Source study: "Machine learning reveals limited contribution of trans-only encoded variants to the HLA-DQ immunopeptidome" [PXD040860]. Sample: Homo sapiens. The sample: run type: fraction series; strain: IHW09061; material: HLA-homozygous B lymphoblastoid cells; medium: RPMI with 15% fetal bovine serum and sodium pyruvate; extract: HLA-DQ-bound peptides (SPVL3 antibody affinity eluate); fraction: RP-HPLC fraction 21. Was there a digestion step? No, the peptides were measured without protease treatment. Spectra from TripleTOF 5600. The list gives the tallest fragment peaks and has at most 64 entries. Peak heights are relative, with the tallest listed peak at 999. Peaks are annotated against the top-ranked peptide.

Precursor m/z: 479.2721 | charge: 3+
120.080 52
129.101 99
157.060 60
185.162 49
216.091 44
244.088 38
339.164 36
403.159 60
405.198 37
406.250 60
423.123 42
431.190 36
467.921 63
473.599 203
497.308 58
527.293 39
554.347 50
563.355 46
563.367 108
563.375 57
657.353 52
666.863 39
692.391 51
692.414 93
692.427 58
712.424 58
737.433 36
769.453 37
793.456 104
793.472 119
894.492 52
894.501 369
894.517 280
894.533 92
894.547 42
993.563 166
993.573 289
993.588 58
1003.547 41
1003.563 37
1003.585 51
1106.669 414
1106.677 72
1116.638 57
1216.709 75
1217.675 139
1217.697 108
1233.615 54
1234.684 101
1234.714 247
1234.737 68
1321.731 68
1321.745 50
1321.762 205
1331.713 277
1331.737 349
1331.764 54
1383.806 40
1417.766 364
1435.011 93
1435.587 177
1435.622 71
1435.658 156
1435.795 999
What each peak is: 120.080: imm F; 473.599: p-NH3³⁺; 563.367: y_4; 692.414: y_5; 793.456: y_6; 894.501: y_7; 993.573: y_8; 1106.669: y_9; 1216.709: y_10-H2O; 1217.697: y_10-NH3; 1234.714: y_10; 1321.745: y_11; 1435.795: p
Best candidate: NSQLVTTEKRFL
Confidence in the match: 0.99
Also possible: -
Theoretical neutral mass: 1434.7831 Da; Error: +7.9 ppm; Explained intensity: 41%; Backbone bonds with an ion: 8 of 11; From protein: Beta-galactoside alpha-2,6-sialyltransferase 1 (ST6GAL1, P15907); Neutral mass: 1434.794 Da; Order not fixed by the main ion series: K9-L12